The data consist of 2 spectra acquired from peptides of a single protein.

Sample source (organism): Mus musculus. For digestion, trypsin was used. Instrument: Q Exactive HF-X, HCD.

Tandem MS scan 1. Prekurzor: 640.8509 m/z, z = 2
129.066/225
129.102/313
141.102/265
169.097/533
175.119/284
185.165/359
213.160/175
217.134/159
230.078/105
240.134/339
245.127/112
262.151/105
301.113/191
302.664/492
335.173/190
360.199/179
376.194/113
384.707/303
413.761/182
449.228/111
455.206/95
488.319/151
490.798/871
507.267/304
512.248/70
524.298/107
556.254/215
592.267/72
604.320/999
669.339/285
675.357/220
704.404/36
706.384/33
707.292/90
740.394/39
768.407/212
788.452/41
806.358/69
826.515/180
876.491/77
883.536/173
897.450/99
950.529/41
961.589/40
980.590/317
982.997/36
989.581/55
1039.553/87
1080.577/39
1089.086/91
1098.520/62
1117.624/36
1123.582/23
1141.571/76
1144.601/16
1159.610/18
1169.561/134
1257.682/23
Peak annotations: 175.119 y1 +R, 262.151 y2 +S, 488.319 y4 +LL, 826.515 y7 +PLQ, 413.761 y7^2, 883.536 y8 +G, 980.590 y9 +P, 490.798 y9^2, 129.066 b2 +AG, 301.113 b4 +GD, 245.127 y2-NH3, 230.078 int(GGD)
Assignment: AGGDPGPLQLLSR (confidence 99%)
Looks chimeric with: LVNNGEKLEFLHKTPVEEVPAAIAPFQGR, 5+, precursor 641.55. Ions: 213.160 b2, 360.199 y3, 507.267 y4, 604.320 y5, 675.357 y6, 1144.601 b10, 1257.682 b11

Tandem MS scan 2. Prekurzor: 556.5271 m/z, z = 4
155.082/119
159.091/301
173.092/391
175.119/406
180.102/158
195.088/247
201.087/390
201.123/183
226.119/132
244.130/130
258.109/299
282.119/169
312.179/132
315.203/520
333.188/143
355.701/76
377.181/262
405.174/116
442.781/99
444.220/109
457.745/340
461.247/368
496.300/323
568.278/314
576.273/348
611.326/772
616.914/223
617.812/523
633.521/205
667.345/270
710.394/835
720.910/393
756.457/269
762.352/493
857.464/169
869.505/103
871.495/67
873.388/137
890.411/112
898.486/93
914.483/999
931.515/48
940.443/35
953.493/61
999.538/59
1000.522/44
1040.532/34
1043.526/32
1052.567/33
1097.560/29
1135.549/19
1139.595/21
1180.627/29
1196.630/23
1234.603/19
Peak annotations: 175.119 y1 +R, 333.188 y3 +GT, 461.247 y4 +Q, 576.273 y5 +D, 762.352 y6 +W, 890.411 y7 +Q, 1043.526 y19^2, 195.088 b2 +HG, 282.119 b3 +S, 1135.549 b11, 568.278 b11^2, 617.812 b12^2 +V, 667.345 b13^2 +V, 444.220 y4-NH3, 873.388 y7-NH3, 159.091 imm. W
Assignment: HGSPSTPDRTVVVQWDQGTR (confidence 99%)

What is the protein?
E3 ubiquitin-protein ligase MIB2 (Mib2, Q8R516).

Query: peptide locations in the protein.
HGSPSTPDRTVVVQWDQGTR (42-61), AGGDPGPLQLLSR (738-750).

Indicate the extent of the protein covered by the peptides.
The covered part amounts to 33 of 973 residues (3%).